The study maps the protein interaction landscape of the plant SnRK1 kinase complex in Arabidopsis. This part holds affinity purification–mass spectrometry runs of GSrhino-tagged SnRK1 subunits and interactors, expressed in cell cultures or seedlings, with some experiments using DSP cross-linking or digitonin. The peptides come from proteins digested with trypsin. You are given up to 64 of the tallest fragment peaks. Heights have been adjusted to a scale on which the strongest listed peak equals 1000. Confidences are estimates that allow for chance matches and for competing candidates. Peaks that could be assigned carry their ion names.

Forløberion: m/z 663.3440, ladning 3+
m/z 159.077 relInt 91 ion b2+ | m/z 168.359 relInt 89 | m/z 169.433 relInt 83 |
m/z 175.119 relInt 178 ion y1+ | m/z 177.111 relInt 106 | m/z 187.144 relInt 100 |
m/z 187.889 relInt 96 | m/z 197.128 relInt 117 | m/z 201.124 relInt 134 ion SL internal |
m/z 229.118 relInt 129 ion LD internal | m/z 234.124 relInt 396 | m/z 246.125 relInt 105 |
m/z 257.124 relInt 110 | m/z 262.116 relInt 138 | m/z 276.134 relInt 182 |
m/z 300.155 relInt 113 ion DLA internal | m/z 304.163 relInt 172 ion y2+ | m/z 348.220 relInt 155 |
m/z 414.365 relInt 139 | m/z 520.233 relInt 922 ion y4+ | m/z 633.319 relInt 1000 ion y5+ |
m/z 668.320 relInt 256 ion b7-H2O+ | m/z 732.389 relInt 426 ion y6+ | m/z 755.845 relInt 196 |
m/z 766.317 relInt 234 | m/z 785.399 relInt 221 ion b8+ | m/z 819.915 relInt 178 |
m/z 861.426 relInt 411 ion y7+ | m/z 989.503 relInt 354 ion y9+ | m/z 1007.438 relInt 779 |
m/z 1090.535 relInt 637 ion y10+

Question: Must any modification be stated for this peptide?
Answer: No, none to report.

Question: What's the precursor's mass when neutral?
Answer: In daltons, 1987.010, from (m/z − 1.00728) × 3.

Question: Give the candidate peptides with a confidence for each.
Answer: ASLDDLAVLTGAEVISEER - 0.99

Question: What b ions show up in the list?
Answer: b2 and b8.